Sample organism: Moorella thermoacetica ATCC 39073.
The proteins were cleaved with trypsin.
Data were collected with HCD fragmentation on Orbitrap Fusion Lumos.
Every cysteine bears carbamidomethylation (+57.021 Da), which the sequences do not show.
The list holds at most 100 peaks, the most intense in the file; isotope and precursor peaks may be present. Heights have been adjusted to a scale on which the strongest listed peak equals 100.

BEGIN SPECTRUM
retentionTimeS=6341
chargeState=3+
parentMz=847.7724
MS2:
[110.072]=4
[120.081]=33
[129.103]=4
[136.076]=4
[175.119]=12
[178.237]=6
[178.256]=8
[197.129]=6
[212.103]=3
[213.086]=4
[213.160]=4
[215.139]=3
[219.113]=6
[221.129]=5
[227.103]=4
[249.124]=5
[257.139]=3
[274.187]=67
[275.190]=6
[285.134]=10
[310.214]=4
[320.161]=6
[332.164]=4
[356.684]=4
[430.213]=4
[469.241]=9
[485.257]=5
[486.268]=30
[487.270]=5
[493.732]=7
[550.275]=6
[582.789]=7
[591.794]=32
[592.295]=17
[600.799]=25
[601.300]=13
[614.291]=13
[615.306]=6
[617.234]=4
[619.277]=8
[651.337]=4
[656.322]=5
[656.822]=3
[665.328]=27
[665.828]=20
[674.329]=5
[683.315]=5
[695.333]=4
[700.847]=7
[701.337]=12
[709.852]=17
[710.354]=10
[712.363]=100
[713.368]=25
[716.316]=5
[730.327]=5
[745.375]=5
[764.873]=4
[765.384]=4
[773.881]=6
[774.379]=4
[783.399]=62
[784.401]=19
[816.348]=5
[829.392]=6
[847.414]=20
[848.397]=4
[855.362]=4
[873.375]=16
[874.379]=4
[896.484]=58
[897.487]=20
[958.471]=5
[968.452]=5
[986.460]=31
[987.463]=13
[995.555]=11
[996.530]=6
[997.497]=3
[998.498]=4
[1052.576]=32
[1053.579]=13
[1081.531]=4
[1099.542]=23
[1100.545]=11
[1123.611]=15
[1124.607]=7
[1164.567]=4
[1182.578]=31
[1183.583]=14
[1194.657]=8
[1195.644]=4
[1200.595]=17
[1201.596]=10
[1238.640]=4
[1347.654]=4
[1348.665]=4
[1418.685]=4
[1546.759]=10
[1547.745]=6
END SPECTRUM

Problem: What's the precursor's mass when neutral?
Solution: 2540.295 Da [(m/z − 1.00728) × 3].

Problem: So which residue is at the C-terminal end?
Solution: Arginine, symbol R.

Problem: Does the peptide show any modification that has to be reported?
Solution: Yes, report deamidation on N7.

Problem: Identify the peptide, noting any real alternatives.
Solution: HFTVESN[Deamidated]GLLTFAAGVLAPEPDVR (confidence 0.99)

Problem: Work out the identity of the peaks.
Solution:
y1: 175.119
y2: 274.187
y4: 486.268
y5: 615.306
y6: 712.363
y6(2+): 356.684
y7: 783.399
y8: 896.484
y9: 995.555
y10: 1052.576
y11: 1123.611
y12: 1194.657
b2: 285.134
b4: 485.257
b5: 614.291
b7: 816.348
b8: 873.375
b9: 986.460
b9(2+): 493.732
b10: 1099.542
b10(2+): 550.275
b11: 1200.595
b11(2+): 600.799
b12: 1347.654
b12(2+): 674.329
b13: 1418.685
b13(2+): 709.852
b14(2+): 745.375
b15: 1546.759
b15(2+): 773.881
y4-17: 469.241
y6-17: 695.333
y7-18: 765.384
b6-18: 683.315
b8-18: 855.362
b9-18: 968.452
b10-18: 1081.531
b11-18: 1182.578
b11-18(2+): 591.794
b12-18(2+): 665.328
b13-18(2+): 700.847
b15-18(2+): 764.873
a2: 257.139
int(LT-18): 197.129
int(PD): 213.086
int(VL): 213.160
int(LT): 215.139
int(FA): 219.113
int(FT-28): 221.129
int(PE): 227.103
int(FT): 249.124
int(TFA): 320.161
H immonium: 110.072
F immonium: 120.081
y2 M+1: 275.190
y4 M+1: 487.270
b11-18(2+) M+1: 592.295
b11(2+) M+1: 601.300
b12-18(2+) M+1: 665.828
b13(2+) M+1: 710.354
y6 M+1: 713.368
b15(2+) M+1: 774.379
y7 M+1: 784.401
b8 M+1: 874.379
y8 M+1: 897.487
b9 M+1: 987.463
y10 M+1: 1053.579
b10 M+1: 1100.545
y11 M+1: 1124.607
b11-18 M+1: 1183.583
b11 M+1: 1201.596
b12 M+1: 1348.665

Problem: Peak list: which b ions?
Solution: b2, b4, b5, b7, b8, b9, b10, b11, b12, b13, b14 and b15.

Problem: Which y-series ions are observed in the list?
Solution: y1, y2, y4, y5, y6, y7, y8, y9, y10, y11 and y12.